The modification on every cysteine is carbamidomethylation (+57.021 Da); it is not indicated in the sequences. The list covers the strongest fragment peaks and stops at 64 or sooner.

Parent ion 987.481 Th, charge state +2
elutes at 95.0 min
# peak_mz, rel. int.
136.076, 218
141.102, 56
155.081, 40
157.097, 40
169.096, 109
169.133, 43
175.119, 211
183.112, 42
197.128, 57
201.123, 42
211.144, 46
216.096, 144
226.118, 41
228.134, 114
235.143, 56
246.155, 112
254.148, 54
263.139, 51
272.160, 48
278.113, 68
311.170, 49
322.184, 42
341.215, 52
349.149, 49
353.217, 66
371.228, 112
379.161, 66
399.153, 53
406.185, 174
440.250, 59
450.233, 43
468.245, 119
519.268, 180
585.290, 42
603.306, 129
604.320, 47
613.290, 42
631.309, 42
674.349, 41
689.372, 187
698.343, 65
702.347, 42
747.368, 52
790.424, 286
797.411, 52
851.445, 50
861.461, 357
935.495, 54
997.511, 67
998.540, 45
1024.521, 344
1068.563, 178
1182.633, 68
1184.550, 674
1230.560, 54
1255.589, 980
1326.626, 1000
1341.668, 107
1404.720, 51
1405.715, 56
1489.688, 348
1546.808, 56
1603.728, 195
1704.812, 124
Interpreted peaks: 136.076 is immonium Y, 157.097 is b2, 175.119 is y1, 216.096 is TN internal, 246.155 is y2, 254.148 is GLT-H2O internal, 272.160 is GLT internal, 278.113 is NY internal, 349.149 is NYA internal, 353.217 is b4-H2O, 371.228 is b4, 379.161 is TNY internal, 406.185 is y3, 468.245 is b5-NH3, 519.268 is y4, 631.309 is b6-NH3, 689.372 is y6, 702.347 is b7-NH3, 861.461 is y8, 1024.521 is y9, 1255.589 is y11, 1326.626 is y12, 1489.688 is y13, 1603.728 is y14
Interpretation: VGLTNYAACYATGLLCAR
Reliability: confident, 99%
PTMs: only the fixed ones | Calculated monoisotopic mass: 1972.9499 Da | Share of listed intensity explained: 61% | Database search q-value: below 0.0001 | Species: Phaeocystis antarctica | Stretches of unproven order: V1-G2, L3-T4, A8-C9, A11-T12, G13-L14

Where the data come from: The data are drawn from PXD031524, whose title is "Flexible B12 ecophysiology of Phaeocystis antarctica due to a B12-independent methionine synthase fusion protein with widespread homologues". Source species: Phaeocystis antarctica. The study examines how the Antarctic haptophyte Phaeocystis antarctica responds to a matrix of iron and vitamin B12 conditions, testing whether it requires B12. Cultures were analysed by label-free shotgun proteomics with proteogenomics, which detected a B12-independent methionine synthase fusion protein (MetE-fusion). Proteolysis: trypsin. Acquired on Q Exactive.